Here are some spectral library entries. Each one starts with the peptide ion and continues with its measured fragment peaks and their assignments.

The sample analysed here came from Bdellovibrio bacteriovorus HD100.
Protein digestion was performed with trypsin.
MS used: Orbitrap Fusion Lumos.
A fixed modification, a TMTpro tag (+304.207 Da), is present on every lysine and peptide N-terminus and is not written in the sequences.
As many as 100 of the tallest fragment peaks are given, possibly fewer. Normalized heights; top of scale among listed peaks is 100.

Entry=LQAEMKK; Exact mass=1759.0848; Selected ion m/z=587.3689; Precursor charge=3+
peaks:
799.982:100%
801.985:69%
226.822:60%
1437.816:52%
1439.813:49%
1449.855:36%
451.319:34% y1
1445.837:33%
418.297:29% b1
799.482:27%
305.214:24% tag ion
230.170:23%
1451.849:20%
671.903:20% y6++
546.351:17% b2
566.370:14%
768.489:13%
390.301:12% a1
1450.832:12%
233.180:12%
1366.763:12%
728.440:11%
765.956:11%
388.286:10%
746.430:10% b4
507.833:10% y3++
1420.788:10%
1013.577:9%
1182.650:9%
801.470:9%
1436.789:9%
566.037:9%
655.389:8% b6++
791.462:8%
468.276:8%
1148.633:8%
1015.644:7%
232.175:7%
607.869:7% y5++
764.443:7%
1016.578:7%
1011.633:7%
617.389:7% b3
1012.621:7%
1375.806:6%
745.353:6%
572.353:6% y4++
663.387:6% y6-NH3++
223.107:6%
664.399:6%
853.525:6%
323.224:6%
477.035:6%
983.552:5%
814.976:5%
1167.649:5%
397.768:5%
1152.636:5%
229.167:5%
1368.760:5%
1018.603:5%
1214.747:4% y5
459.094:4%
1295.734:4%
1017.656:4%
607.370:4%
481.236:4%
233.718:4%
P(correct): 99%

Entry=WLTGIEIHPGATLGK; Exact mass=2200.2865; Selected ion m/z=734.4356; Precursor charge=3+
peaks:
1004.571:100% b6
947.582:94% y7
508.340:71% y2
226.817:69%
110.071:65% H immonium
451.319:50% y1
1117.655:48% b7
762.445:44% b4
621.425:34% y3
491.293:30% b1
850.530:27% y6
875.529:26% b5
596.851:24%
305.214:23% tag ion
474.294:23% y7++
604.376:23% b2
722.472:22% y4
705.421:19% b3
230.169:19%
1021.081:19%
539.397:15%
372.721:14%
323.225:14%
418.299:13%
226.833:13%
226.118:12% internal PGA
388.288:12%
1089.657:11% a7
309.155:10%
1254.713:10% b8
533.818:10% y8-H2O++
628.364:10% b8++ isotope
1024.097:9%
847.531:9% a5
564.402:9%
1023.089:9%
412.255:8%
463.299:8% a1
232.177:7%
1313.772:7%
627.860:7% b8++
522.357:7%
327.166:7% internal PGAT
1192.704:7%
1065.618:7%
1095.590:7%
550.389:6%
548.373:6%
438.269:6%
664.383:6%
235.118:6% internal HP
889.531:6%
576.384:6% a2
1314.799:5%
1880.023:5%
929.564:5% y7-H2O
394.244:5%
976.578:4% a6
1226.715:4% a8
377.230:4%
1888.030:4%
1108.230:4%
347.235:4%
606.357:4%
1315.732:4%
347.206:4%
1236.660:3%
P(correct): 99%

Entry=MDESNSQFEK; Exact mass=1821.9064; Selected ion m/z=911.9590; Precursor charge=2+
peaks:
226.819:100%
1662.770:50%
1665.779:48%
1661.773:36%
1667.788:36%
551.282:35% b2
451.319:35% y1
727.428:30% y3
903.447:24% parent-NH3++
580.362:21% y2
1096.489:20% b7
1372.602:18% b9
968.425:17% b6
942.516:16% y5
305.214:16% tag ion
881.395:16% b5
436.255:15% b1
680.326:14% b3
745.419:14%
1644.759:13%
1272.646:12% y8
1243.558:12% b8
230.170:11%
1648.763:11%
1143.593:10% y7
1215.573:10%
1329.389:9%
1650.789:9%
233.181:8%
1667.331:8%
1154.250:8%
795.758:7%
271.758:7%
297.764:7%
227.807:6%
P(correct): 99%